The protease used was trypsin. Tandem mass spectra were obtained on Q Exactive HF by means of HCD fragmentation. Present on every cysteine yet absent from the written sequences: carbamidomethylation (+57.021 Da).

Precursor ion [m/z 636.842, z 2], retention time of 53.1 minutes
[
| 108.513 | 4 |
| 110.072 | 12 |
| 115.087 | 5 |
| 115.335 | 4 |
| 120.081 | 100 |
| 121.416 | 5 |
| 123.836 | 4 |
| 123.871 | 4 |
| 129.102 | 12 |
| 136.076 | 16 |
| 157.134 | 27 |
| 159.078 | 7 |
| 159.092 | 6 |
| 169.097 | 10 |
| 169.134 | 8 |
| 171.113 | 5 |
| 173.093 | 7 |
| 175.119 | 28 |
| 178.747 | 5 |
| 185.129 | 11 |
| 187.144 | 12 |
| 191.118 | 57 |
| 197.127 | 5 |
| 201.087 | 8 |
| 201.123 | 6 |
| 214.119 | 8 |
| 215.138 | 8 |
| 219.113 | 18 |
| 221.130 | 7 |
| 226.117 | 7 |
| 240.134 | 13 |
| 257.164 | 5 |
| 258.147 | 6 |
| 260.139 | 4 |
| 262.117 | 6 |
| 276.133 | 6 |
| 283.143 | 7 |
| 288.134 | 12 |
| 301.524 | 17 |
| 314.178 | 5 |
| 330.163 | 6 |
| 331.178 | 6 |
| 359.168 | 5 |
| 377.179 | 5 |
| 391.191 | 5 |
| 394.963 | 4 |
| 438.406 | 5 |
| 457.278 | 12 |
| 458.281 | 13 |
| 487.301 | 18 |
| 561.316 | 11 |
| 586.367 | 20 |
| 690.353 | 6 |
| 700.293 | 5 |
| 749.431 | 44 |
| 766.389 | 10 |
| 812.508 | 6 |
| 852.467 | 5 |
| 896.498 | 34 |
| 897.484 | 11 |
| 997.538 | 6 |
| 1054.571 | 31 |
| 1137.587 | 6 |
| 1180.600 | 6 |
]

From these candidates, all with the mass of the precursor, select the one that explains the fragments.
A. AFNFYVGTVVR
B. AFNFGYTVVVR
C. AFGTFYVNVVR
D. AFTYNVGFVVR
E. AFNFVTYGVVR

C
A count of matched b and y ions gives 3 for A, 3 for B, 10 for C, 3 for D and 3 for E.

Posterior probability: 99%
Peak assignments: y1 175.12, y4 487.30, y5 586.37, y6 749.43, y7 896.50, y8 997.54, y9 1054.57, b2 219.11, b3 276.13, b4 377.18, y2-17 257.16, b4-18 359.17, a2 191.12, int(GT) 159.08, int(VN) 214.12, imm. F 120.08, imm. Y 136.08